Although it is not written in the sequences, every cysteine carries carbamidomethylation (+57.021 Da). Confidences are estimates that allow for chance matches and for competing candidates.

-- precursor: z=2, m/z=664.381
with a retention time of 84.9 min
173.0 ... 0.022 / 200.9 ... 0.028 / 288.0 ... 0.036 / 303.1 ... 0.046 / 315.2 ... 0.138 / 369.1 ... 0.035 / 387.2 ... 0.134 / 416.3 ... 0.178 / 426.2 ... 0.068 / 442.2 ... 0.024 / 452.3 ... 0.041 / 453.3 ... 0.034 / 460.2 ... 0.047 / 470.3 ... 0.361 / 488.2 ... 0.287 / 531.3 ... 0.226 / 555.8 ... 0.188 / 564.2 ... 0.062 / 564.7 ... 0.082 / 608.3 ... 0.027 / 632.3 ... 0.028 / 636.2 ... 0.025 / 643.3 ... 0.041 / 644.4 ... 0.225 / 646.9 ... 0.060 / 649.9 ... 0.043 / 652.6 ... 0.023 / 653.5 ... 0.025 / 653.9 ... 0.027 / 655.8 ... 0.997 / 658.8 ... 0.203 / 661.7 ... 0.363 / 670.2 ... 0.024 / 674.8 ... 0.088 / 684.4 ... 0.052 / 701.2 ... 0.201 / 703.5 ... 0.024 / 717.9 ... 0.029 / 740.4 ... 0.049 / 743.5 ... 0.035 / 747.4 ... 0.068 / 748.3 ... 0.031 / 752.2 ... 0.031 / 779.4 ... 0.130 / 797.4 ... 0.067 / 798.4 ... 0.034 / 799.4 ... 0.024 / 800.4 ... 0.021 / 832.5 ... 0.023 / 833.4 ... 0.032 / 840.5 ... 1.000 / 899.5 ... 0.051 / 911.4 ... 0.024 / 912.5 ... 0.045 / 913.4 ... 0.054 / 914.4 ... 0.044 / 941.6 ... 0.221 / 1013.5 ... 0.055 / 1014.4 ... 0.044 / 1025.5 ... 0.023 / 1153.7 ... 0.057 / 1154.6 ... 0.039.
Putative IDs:
* LSGETPVLDIQR (near certain)
Modified residues: none
Molecular formula: C57H98N16O20
Calculated monoisotopic mass: 1326.7143 Da
Bond coverage: 9 of 11
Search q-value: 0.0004
Protein match: NADPH-dependent FMN reductase (dsmv_1914, S7TYV6)
Residues: 218-229
Taxon: Desulfococcus multivorans
Measured neutral mass: 1326.747 Da
Stretches of unproven order: L1-S2, G3-E4
Peak labels: y2 +QR (303.1) | y3 +I (416.3) | y4 +D (531.3) | y5 +L (644.4) | y6 +V (743.5) | y7 +P (840.5) | y8 +T (941.6) | y10++ +GE (564.7) | b4 (387.2) | b5 +T (488.2) | b7 +PV (684.4) | b8 +L (797.4) | b9 +D (912.5) | b10 +I (1025.5) | b11 +Q (1153.7) | b5-H2O (470.3) | b8-H2O (779.4) | a5 (460.2) | prec-H2O++ (655.8) | b8 isotope (798.4) | b11 isotope (1154.6)

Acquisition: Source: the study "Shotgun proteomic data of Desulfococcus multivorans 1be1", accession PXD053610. organism=Desulfococcus multivorans DSM 2059. Sample details: strain: 1be1 (DSM 2059); material: cells; extract: whole-cell lysate, tryptic digest (soluble proteins, shotgun). Enzymatic digestion was performed using trypsin. Spectra from Bruker Daltonics amaZon series. Low-resolution MS/MS; allow 0.5 m/z on fragment masses.